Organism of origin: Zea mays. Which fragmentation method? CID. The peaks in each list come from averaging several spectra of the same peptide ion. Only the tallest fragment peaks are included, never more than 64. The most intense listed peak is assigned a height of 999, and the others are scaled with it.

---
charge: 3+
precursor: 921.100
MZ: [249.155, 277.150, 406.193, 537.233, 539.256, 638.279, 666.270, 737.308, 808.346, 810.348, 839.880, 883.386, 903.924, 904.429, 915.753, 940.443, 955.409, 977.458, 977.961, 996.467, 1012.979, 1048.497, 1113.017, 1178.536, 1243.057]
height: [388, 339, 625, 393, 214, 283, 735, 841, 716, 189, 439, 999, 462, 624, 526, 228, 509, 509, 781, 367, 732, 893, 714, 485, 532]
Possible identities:
  LYEMEAAFKPQVNDELDTQNFMK: 0.99
Mods: none | Formula: C122H185N29O40S2 | Calculated monoisotopic mass: 2760.2775 Da | Backbone bonds with an ion: 11 of 22
Peaks accounted for: 539.256 = y(4), 883.386 = y(7), 996.467 = y(8), 839.880 = y(14)²⁺, 903.924 = y(15)²⁺, 977.458 = y(16)²⁺, 1012.979 = y(17)²⁺, 1048.497 = y(18)²⁺, 1113.017 = y(19)²⁺, 1178.536 = y(20)²⁺, 1243.057 = y(21)²⁺, 277.150 = b(2), 406.193 = b(3), 537.233 = b(4), 666.270 = b(5), 737.308 = b(6), 808.346 = b(7), 955.409 = b(8), 249.155 = a(2), 638.279 = a(5), 904.429 = y(15)²⁺ 13C, 977.961 = y(16)²⁺ 13C